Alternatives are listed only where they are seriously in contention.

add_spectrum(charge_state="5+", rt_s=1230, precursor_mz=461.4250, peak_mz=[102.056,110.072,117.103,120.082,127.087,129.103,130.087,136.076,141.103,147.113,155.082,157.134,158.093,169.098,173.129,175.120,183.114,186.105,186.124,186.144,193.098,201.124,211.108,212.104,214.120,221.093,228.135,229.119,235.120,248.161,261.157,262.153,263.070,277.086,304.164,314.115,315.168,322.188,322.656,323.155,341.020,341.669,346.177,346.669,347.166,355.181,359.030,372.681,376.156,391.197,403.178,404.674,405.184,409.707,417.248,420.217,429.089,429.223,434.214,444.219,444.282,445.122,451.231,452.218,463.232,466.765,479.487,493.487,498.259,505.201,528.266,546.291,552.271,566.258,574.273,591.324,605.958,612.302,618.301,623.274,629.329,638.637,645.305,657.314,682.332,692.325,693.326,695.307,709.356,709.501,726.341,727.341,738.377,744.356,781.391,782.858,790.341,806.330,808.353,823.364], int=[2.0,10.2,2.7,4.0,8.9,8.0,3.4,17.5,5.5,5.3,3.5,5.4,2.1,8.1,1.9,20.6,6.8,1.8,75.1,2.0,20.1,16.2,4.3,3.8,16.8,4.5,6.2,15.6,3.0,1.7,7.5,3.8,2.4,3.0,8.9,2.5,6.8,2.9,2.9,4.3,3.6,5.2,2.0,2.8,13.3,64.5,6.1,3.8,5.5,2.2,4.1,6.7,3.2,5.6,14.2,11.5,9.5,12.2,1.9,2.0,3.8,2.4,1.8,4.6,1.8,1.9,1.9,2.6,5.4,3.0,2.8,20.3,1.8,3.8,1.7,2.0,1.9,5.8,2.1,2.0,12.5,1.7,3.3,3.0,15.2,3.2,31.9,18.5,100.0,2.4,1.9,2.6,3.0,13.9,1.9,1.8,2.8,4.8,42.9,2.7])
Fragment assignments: 102.056: E immonium; 110.072: H immonium; 136.076: Y immonium; 158.093: y(1)-NH3; 175.120: y(1); 193.098: a(2); 221.093: b(2); 262.153: y(2); 341.669: y(6)++; 391.197: b(4); 528.266: y(9)++; 605.958: y(16)+++; 657.314: y(18)+++; 682.332: y(6); 693.326: b(13)++; 727.341: y(13)++; 781.391: y(7); 782.858: y(14)-NH3++
Match: GYLGPPHQGPPM(ox)HHVPGHESR, probability 99%
Theoretical neutral mass: 2302.0814 Da
Matched intensity: 17%
Bonds covered: 11 of 20
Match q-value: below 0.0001
Observed mass: 2302.089 Da

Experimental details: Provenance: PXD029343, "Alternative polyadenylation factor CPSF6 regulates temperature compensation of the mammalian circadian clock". The sample was taken from Homo sapiens. The study asks how knockdown of the polyadenylation factor CPSF6 alters temperature compensation of the circadian clock in human U-2 OS cells. Control (non-silencing shRNA) and CPSF6 knockdown cells were grown at 32, 37 and 39 °C in four replicates each. Proteomes were compared alongside 3′-end RNA-seq. Sample conditions: strain: U-2 OS; material: cells. Digest: trypsin. The instrument was Q Exactive HF, and the fragmentation method was HCD.